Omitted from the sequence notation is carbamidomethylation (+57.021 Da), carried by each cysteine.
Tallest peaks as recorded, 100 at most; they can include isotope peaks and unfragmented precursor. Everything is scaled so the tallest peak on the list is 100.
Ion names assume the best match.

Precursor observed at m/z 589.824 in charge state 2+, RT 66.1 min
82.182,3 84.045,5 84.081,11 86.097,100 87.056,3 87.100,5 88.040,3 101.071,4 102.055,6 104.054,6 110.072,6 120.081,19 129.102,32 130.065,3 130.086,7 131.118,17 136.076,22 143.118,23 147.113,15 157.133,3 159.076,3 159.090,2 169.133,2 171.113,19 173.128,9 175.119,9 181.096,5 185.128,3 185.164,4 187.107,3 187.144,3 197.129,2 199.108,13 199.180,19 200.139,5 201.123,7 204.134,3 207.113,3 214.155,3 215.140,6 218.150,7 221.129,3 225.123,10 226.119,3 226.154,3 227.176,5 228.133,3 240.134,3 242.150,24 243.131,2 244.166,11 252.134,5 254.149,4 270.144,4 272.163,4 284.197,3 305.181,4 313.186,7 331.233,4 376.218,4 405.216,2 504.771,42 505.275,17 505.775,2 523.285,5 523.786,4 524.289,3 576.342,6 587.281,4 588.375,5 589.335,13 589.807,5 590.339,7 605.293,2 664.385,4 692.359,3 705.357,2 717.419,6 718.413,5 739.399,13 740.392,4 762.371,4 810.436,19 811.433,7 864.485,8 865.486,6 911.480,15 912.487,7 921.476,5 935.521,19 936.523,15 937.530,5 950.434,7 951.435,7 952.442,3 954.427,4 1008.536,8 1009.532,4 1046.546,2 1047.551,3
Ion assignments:
- 147.11: y1 +K
- 218.15: y2 +A
- 305.18: y3 +S
- 376.22: y4 +A
- 739.40: y7 +YSI
- 810.44: y8 +A
- 911.48: y9 +T
- 1008.54: y10 +P
- 504.77: y10++
- 171.11: b2 +GL
- 129.10: y1-H2O
- 130.09: y1-NH3
- 200.14: y2-H2O
- 201.12: y2-NH3
- 143.12: a2
- 157.13: int(IA-CO)
- 159.08: int(AS)
- 181.10: int(PT-H2O)
- 185.13: int(IA)
- 199.11: int(PT)
- 252.13: int(PTA-H2O)
- 254.15: int(SIA-H2O)
- 270.14: int(PTA)
- 272.16: int(SIA)
- 84.08: imm. K-NH3
- 86.10: imm. L/I
- 136.08: imm. Y
- 87.10: imm. L/I M+1
- 505.28: y10++ M+1
- 505.78: y10++ M+2
- 811.43: y8 M+1
- 912.49: y9 M+1
- 1009.53: y10 M+1
What it could be:
1. GLPTAYSIASAK - 99%
Mods: none | Formula: C53H87N13O17 | Theoretical neutral mass: 1177.6343 Da | Matched intensity: 53% | Bond coverage: 8 of 11 | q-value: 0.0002 | Precursor neutral mass: 1177.633 Da

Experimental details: The proteins were cleaved with trypsin.